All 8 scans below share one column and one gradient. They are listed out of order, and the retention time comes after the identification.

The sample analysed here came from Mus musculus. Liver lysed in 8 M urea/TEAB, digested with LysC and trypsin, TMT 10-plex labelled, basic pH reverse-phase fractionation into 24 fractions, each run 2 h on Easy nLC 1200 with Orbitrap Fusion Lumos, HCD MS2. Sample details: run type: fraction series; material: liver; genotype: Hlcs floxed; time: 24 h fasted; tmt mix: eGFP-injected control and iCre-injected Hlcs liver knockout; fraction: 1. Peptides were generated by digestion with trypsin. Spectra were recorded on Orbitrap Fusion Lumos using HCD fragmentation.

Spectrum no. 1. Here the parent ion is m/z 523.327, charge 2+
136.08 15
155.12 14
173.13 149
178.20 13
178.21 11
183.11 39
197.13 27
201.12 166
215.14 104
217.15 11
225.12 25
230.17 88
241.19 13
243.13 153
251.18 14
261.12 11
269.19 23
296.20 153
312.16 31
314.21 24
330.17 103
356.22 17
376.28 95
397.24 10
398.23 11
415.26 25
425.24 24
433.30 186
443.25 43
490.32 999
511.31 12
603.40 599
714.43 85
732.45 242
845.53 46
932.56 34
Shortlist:
  LSLELGGK[+229.1629], near certain
Fragment ions: 173.13 -> a2; 183.11 -> b2-H2O; 201.12 -> b2; 215.14 -> LE-CO internal; 225.12 -> LE-H2O internal; 230.17 -> cleaved tag; 243.13 -> LE internal; 296.20 -> b3-H2O; 312.16 -> SLE-H2O internal; 314.21 -> b3; 330.17 -> SLE internal; 356.22 -> LEL internal; 376.28 -> y1; 415.26 -> a4; 425.24 -> b4-H2O; 433.30 -> y2; 443.25 -> b4; 490.32 -> y3; 603.40 -> y4; 714.43 -> y5-H2O; 732.45 -> y5; 845.53 -> y6; 932.56 -> y7
RT: 30.1 min

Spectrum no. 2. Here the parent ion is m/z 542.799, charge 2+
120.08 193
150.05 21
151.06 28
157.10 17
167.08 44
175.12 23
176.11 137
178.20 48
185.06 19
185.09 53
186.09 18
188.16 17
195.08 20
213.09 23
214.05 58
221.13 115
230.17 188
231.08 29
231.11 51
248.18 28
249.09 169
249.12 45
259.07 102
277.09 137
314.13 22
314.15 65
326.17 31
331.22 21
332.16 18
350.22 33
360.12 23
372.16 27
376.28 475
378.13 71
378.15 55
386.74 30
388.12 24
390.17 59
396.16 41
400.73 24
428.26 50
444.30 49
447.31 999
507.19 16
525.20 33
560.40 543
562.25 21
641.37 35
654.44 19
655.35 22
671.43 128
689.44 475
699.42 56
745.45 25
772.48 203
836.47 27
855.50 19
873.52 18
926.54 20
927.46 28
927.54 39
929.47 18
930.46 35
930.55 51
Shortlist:
  FTM[+15.9949]ELAK[+229.1629], near certain
Fragment ions: 120.08 -> imm. F; 221.13 -> a2; 230.17 -> cleaved tag; 231.08 -> TM[+15.9949]-H2O internal; 231.11 -> b2-H2O; 249.09 -> TM[+15.9949] internal; 249.12 -> b2; 259.07 -> M[+15.9949]E-H2O internal; 277.09 -> M[+15.9949]E internal; 332.16 -> b3-CH4SO; 360.12 -> TM[+15.9949]E-H2O internal; 372.16 -> M[+15.9949]EL-H2O internal; 376.28 -> y1; 378.13 -> TM[+15.9949]E internal; 378.15 -> b3-H2O; 390.17 -> M[+15.9949]EL internal; 396.16 -> b3; 447.31 -> y2; 507.19 -> b4-H2O; 525.20 -> b4; 560.40 -> y3; 671.43 -> y4-H2O; 689.44 -> y4; 772.48 -> y5-CH4SO; 836.47 -> y5; 873.52 -> y6-CH4SO
RT: 13.8 min

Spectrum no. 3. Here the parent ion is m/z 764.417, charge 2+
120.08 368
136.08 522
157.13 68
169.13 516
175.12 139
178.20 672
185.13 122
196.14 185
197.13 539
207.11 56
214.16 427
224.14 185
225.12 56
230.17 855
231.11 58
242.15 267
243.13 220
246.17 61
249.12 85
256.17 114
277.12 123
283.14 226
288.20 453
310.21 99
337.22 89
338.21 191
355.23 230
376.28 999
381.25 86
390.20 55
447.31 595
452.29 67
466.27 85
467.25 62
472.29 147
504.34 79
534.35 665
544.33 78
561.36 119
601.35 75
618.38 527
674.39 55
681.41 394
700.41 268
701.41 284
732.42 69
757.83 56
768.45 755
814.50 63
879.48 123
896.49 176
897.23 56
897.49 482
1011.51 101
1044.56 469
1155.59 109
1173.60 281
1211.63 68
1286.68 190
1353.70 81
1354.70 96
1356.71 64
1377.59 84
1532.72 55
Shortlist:
  QLLEFESFSAK[+229.1629], near certain
Fragment ions: 120.08 -> imm. F; 214.16 -> a2; 224.14 -> b2-H2O; 225.12 -> b2-NH3; 230.17 -> cleaved tag; 242.15 -> b2; 243.13 -> LE internal; 249.12 -> EF-CO internal; 277.12 -> EF internal; 337.22 -> b3-H2O; 338.21 -> b3-NH3; 355.23 -> b3; 376.28 -> y1; 390.20 -> LEF internal; 447.31 -> y2; 466.27 -> b4-H2O; 467.25 -> b4-NH3; 534.35 -> y3; 681.41 -> y4; 768.45 -> y5; 879.48 -> y6-H2O; 897.49 -> y6; 1044.56 -> y7; 1155.59 -> y8-H2O; 1173.60 -> y8; 1286.68 -> y9
RT: 50.8 min

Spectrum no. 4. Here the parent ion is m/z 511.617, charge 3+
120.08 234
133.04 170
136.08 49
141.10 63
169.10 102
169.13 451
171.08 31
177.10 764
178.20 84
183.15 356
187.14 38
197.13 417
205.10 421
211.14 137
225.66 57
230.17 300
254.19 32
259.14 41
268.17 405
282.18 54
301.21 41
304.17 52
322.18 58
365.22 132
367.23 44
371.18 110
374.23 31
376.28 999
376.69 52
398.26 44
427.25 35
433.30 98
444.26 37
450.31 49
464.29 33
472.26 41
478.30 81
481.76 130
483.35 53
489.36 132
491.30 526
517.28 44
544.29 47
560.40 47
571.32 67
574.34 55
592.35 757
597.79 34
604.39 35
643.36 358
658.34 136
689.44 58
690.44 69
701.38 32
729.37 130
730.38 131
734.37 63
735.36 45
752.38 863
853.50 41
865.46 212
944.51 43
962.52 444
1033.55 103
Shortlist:
  GFVPVAPIC[+57.0215]TDK[+229.1629], near certain
Fragment ions: 120.08 -> imm. F; 133.04 -> imm. C(cam); 141.10 -> AP-CO internal; 169.10 -> AP internal; 169.13 -> VP-CO internal; 177.10 -> a2; 183.15 -> PI-CO internal; 197.13 -> VP internal; 205.10 -> b2; 211.14 -> PI internal; 230.17 -> cleaved tag; 268.17 -> PVA internal; 282.18 -> API internal; 304.17 -> b3; 365.22 -> PVAP internal; 367.23 -> VPVA internal; 371.18 -> PIC[+57.0215] internal; 376.28 -> y1; 376.69 -> y4(2+); 478.30 -> PVAPI internal; 481.76 -> y6(2+); 491.30 -> y2; 517.28 -> y7(2+); 571.32 -> b6; 574.34 -> y3-H2O; 592.35 -> y3; 734.37 -> y4-H2O; 735.36 -> y4-NH3; 752.38 -> y4; 865.46 -> y5; 944.51 -> y6-H2O; 962.52 -> y6; 1033.55 -> y7
RT: 39.0 min

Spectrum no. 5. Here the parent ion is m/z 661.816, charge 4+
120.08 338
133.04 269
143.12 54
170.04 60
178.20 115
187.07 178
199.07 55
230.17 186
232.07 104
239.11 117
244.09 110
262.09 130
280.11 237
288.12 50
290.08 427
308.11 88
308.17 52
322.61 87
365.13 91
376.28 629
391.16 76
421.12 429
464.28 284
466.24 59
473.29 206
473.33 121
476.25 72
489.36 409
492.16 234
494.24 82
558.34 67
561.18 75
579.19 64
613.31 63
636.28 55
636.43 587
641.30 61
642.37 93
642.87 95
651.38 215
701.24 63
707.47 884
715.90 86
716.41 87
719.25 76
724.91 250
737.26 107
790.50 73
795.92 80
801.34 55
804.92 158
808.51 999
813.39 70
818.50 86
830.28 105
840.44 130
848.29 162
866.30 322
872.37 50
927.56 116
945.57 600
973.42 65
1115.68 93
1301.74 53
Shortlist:
  C[+57.0215]EMASTGEVAC[+57.0215]FGEGIHTAFLK[+229.1629], near certain
Fragment ions: 120.08 -> imm. F; 133.04 -> a1; 187.07 -> GE internal; 230.17 -> cleaved tag; 232.07 -> AC[+57.0215] internal; 239.11 -> HT internal; 244.09 -> GEG internal; 262.09 -> a2; 280.11 -> C[+57.0215]F-CO internal; 288.12 -> TGE internal; 290.08 -> b2; 308.11 -> C[+57.0215]F internal; 308.17 -> GIH internal; 365.13 -> C[+57.0215]FG internal; 376.28 -> y1; 391.16 -> MAST internal; 421.12 -> b3; 464.28 -> y6-H2O(2+); 473.29 -> y6(2+); 489.36 -> y2; 492.16 -> b4; 558.34 -> y8(2+); 561.18 -> b5-H2O; 579.19 -> b5; 636.43 -> y3; 642.37 -> y10-H2O(2+); 642.87 -> y10-H2O(2+) isotope; 651.38 -> y10(2+); 707.47 -> y4; 715.90 -> y11-H2O(2+); 716.41 -> y11-H2O(2+) isotope; 719.25 -> b7-H2O; 724.91 -> y11(2+); 737.26 -> b7; 790.50 -> y5-H2O; 795.92 -> y12-H2O(2+); 804.92 -> y12(2+); 808.51 -> y5; 840.44 -> y13(2+); 848.29 -> b8-H2O; 866.30 -> b8; 927.56 -> y6-H2O; 945.57 -> y6; 1115.68 -> y8; 1301.74 -> y10
RT: 52.2 min

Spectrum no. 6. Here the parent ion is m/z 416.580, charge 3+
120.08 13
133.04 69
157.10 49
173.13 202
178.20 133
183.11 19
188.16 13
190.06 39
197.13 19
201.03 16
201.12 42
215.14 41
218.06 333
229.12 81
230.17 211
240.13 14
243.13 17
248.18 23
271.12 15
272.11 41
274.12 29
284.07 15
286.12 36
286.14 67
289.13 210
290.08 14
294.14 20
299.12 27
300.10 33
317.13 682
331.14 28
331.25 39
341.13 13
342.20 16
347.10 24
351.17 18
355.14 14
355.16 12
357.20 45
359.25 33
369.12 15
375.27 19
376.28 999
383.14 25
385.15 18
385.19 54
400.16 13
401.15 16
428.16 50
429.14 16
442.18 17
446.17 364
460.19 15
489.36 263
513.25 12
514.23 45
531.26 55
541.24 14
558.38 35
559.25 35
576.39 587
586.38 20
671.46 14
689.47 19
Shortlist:
  C[+57.0215]GVEIISLK[+229.1629], near certain
Fragment ions: 133.04 -> a1; 157.10 -> GV internal; 173.13 -> IS-CO internal; 183.11 -> IS-H2O internal; 190.06 -> a2; 201.12 -> IS internal; 215.14 -> EI-CO internal; 218.06 -> b2; 229.12 -> VE internal; 230.17 -> cleaved tag; 243.13 -> EI internal; 286.14 -> GVE internal; 289.13 -> a3; 299.12 -> b3-H2O; 317.13 -> b3; 342.20 -> VEI internal; 359.25 -> y1-NH3; 376.28 -> y1; 428.16 -> b4-H2O; 446.17 -> b4; 489.36 -> y2; 531.26 -> a5; 541.24 -> b5-H2O; 558.38 -> y3-H2O; 559.25 -> b5; 576.39 -> y3; 671.46 -> y4-H2O; 689.47 -> y4
RT: 39.5 min

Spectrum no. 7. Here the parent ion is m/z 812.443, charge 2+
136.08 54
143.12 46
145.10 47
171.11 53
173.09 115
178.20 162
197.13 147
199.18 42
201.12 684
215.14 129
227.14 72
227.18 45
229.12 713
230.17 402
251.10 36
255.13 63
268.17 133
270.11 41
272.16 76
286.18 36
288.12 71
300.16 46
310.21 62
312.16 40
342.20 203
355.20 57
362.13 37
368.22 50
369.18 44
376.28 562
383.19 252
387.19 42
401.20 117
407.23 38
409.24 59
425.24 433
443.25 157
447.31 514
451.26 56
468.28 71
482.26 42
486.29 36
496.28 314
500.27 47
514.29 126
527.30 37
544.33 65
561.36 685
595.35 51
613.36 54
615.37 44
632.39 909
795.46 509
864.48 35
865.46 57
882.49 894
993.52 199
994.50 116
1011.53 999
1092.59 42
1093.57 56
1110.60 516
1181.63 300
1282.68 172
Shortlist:
  DLLTAVESYANAK[+229.1629], near certain
Fragment ions: 136.08 -> imm. Y; 143.12 -> AV-CO internal; 145.10 -> TA-CO internal; 171.11 -> AV internal; 173.09 -> TA internal; 197.13 -> LT-H2O internal; 199.18 -> LL-CO internal; 201.12 -> a2; 215.14 -> LT internal; 227.18 -> LL internal; 229.12 -> b2; 230.17 -> cleaved tag; 251.10 -> SY internal; 268.17 -> LTA-H2O internal; 272.16 -> TAV internal; 286.18 -> LTA internal; 300.16 -> AVE internal; 342.20 -> b3; 376.28 -> y1; 387.19 -> AVES internal; 401.20 -> TAVE internal; 425.24 -> b4-H2O; 443.25 -> b4; 447.31 -> y2; 486.29 -> a5; 496.28 -> b5-H2O; 514.29 -> b5; 544.33 -> y3-NH3; 561.36 -> y3; 595.35 -> b6-H2O; 613.36 -> b6; 615.37 -> y4-NH3; 632.39 -> y4; 795.46 -> y5; 864.48 -> y6-H2O; 865.46 -> y6-NH3; 882.49 -> y6; 993.52 -> y7-H2O; 994.50 -> y7-NH3; 1011.53 -> y7; 1092.59 -> y8-H2O; 1093.57 -> y8-NH3; 1110.60 -> y8; 1181.63 -> y9; 1282.68 -> y10
RT: 61.5 min

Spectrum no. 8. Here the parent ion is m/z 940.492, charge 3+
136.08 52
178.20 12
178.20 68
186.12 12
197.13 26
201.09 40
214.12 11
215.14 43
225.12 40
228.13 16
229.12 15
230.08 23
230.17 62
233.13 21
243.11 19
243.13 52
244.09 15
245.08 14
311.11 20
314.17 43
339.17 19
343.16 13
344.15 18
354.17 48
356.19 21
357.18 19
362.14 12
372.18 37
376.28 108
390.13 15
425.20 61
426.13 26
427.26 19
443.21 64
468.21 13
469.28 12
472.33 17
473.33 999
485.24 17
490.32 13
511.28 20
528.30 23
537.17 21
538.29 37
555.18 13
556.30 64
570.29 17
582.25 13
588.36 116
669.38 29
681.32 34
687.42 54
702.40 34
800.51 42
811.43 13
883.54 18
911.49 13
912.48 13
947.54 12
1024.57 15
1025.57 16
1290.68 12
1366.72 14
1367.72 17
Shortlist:
  ELEALIQNLENVVEDYM[+15.9949]LVDPK[+229.1629], near certain
Fragment ions: 136.08 -> imm. Y; 186.12 -> NV-CO internal; 201.09 -> EA internal; 214.12 -> NV internal; 215.14 -> a2; 225.12 -> b2-H2O; 228.13 -> NL internal; 229.12 -> VE internal; 230.17 -> cleaved tag; 243.11 -> QN internal; 243.13 -> b2; 244.09 -> EN internal; 245.08 -> ED internal; 311.11 -> YM[+15.9949] internal; 314.17 -> LEA internal; 339.17 -> NLE-H2O internal; 343.16 -> ENV internal; 344.15 -> VED internal; 354.17 -> b3-H2O; 356.19 -> IQN internal; 357.18 -> NLE internal; 372.18 -> b3; 376.28 -> y1; 425.20 -> b4-H2O; 426.13 -> DYM[+15.9949] internal; 427.26 -> LEAL internal; 443.21 -> b4; 469.28 -> LIQN internal; 473.33 -> y2; 485.24 -> QNLE internal; 528.30 -> a5; 538.29 -> b5-H2O; 555.18 -> EDYM[+15.9949] internal; 556.30 -> b5; 588.36 -> y3; 669.38 -> b6; 687.42 -> y4; 800.51 -> y5; 883.54 -> y6-CH4SO; 911.49 -> b8; 912.48 -> b8 isotope; 947.54 -> y6; 1024.57 -> b9; 1025.57 -> b9 isotope; 1290.68 -> y9-CH4SO; 1366.72 -> b12; 1367.72 -> b12 isotope
RT: 78.2 min